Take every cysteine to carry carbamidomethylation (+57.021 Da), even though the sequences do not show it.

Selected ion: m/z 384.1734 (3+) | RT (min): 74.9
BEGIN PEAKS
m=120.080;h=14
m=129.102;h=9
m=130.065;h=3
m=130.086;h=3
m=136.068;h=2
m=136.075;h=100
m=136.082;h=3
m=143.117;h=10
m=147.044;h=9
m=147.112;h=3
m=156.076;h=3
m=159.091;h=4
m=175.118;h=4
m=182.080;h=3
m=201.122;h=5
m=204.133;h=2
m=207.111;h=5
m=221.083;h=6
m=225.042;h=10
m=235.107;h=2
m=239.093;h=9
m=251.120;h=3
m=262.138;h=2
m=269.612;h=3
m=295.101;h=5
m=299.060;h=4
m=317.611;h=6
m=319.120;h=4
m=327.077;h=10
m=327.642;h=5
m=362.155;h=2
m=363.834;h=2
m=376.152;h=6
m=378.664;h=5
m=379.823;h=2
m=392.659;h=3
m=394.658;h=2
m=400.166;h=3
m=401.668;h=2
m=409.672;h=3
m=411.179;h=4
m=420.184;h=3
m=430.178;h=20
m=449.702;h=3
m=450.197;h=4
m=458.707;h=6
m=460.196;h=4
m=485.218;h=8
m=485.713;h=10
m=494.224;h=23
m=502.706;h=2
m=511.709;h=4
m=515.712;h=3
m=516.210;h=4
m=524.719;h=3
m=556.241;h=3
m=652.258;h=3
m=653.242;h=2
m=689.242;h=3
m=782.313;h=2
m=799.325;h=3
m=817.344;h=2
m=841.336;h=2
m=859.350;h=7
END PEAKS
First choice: YAVFDLAEGK, carrying a calcium ion in place of two protons (+37.947 Da) at an undetermined site, high
Neutral mass: 1149.498 Da
Assigned peaks:
BEGIN PEAKS
m=120.080;h=14 [F immonium]
m=129.102;h=9 [y1-H2O]
m=130.065;h=3 [n/a]
m=130.086;h=3 [y1-NH3]
m=136.068;h=2 [n/a]
m=136.075;h=100 [Y immonium]
m=136.082;h=3 [n/a]
m=143.117;h=10 [n/a]
m=147.044;h=9 [n/a]
m=147.112;h=3 [y1]
m=156.076;h=3 [n/a]
m=159.091;h=4 [n/a]
m=175.118;h=4 [n/a]
m=182.080;h=3 [n/a]
m=201.122;h=5 [n/a]
m=204.133;h=2 [y2]
m=207.111;h=5 [a2]
m=221.083;h=6 [n/a]
m=225.042;h=10 [n/a]
m=235.107;h=2 [b2]
m=239.093;h=9 [n/a]
m=251.120;h=3 [n/a]
m=262.138;h=2 [n/a]
m=269.612;h=3 [n/a]
m=295.101;h=5 [n/a]
m=299.060;h=4 [n/a]
m=317.611;h=6 [n/a]
m=319.120;h=4 [n/a]
m=327.077;h=10 [n/a]
m=327.642;h=5 [n/a]
m=362.155;h=2 [n/a]
m=363.834;h=2 [n/a]
m=376.152;h=6 [n/a]
m=378.664;h=5 [n/a]
m=379.823;h=2 [n/a]
m=392.659;h=3 [n/a]
m=394.658;h=2 [n/a]
m=400.166;h=3 [y7-H2O(2+)]
m=401.668;h=2 [n/a]
m=409.672;h=3 [n/a]
m=411.179;h=4 [n/a]
m=420.184;h=3 [n/a]
m=430.178;h=20 [n/a]
m=449.702;h=3 [y8-H2O(2+)]
m=450.197;h=4 [y8-NH3(2+)]
m=458.707;h=6 [y8(2+)]
m=460.196;h=4 [n/a]
m=485.218;h=8 [y9-H2O(2+)]
m=485.713;h=10 [y9-NH3(2+)]
m=494.224;h=23 [y9(2+)]
m=502.706;h=2 [n/a]
m=511.709;h=4 [n/a]
m=515.712;h=3 [n/a]
m=516.210;h=4 [n/a]
m=524.719;h=3 [n/a]
m=556.241;h=3 [n/a]
m=652.258;h=3 [y6-H2O]
m=653.242;h=2 [y6-NH3]
m=689.242;h=3 [n/a]
m=782.313;h=2 [n/a]
m=799.325;h=3 [y7-H2O]
m=817.344;h=2 [y7]
m=841.336;h=2 [n/a]
m=859.350;h=7 [n/a]
END PEAKS

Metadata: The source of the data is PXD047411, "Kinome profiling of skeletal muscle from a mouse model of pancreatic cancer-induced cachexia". Taxon: Mus musculus. Sample conditions: strain: C57BL/6J; material: quadriceps muscle; extract: multiplexed kinase inhibitor bead enrichment. The protease here was trypsin. Spectra were acquired by HCD fragmentation; the instrument was Q Exactive HF.